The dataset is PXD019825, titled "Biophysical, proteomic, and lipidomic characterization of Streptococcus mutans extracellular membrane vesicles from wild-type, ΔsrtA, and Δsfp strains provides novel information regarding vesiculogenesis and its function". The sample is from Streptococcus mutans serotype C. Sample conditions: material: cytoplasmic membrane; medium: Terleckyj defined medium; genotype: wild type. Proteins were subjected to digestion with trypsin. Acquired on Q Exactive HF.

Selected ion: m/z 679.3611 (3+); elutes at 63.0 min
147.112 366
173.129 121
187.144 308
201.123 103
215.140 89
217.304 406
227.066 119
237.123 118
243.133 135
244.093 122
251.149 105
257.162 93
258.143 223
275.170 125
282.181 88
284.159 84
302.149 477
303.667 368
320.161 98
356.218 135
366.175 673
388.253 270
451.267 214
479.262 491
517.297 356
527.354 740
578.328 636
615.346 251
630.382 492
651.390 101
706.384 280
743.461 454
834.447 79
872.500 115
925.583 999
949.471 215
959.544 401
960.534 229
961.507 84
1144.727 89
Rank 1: LDHIVQQDQSELLEIQK (0.99)
Formula: C88H146N24O31
Calculated monoisotopic mass: 2035.0586 Da
Cleavages seen: 14 of 16
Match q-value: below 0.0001
Protein's organism: Streptococcus mutans
Neutral mass: 2035.061 Da
Order not shown by the fragments: L1-H3
Peak identities:
- 147.112: y(1)
- 201.123: a(2)
- 215.140: internal EL-CO
- 243.133: internal EL
- 244.093: internal QD
- 251.149: internal HI
- 257.162: y(2)-H2O
- 258.143: y(2)-NH3
- 275.170: y(2)
- 356.218: internal ELL
- 366.175: b(3)
- 388.253: y(3)
- 451.267: a(4)
- 479.262: b(4)
- 517.297: y(4)
- 578.328: b(5)
- 630.382: y(5)
- 706.384: b(6)
- 743.461: y(6)
- 834.447: b(7)
- 872.500: y(7)
- 949.471: b(8)
- 959.544: y(8)